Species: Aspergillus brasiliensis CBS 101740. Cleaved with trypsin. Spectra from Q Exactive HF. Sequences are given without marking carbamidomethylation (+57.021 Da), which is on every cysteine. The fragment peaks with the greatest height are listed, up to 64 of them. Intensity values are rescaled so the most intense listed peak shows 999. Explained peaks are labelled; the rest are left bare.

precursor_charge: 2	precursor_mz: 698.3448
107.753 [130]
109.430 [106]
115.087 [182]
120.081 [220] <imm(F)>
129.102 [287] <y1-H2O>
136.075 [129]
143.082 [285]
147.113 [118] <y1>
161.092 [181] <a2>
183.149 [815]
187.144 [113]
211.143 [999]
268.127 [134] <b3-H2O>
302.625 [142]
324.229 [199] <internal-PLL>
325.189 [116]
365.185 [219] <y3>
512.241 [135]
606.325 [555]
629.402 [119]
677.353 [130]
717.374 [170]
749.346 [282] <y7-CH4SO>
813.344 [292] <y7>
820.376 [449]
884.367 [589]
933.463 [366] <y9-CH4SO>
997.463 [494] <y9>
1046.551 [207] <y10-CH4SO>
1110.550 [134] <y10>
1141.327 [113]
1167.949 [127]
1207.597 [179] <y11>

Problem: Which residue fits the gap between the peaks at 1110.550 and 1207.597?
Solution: Between the peaks lies a gap of 97.047, matching proline (P), for which the residue mass is 97.053.

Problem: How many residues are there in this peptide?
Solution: The peptide has 13 residues.

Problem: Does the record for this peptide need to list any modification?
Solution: Yes. To report: oxidation on M11.

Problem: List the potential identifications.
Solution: TSPLLADADFM[Oxidation]AK
Estimated confidence: confident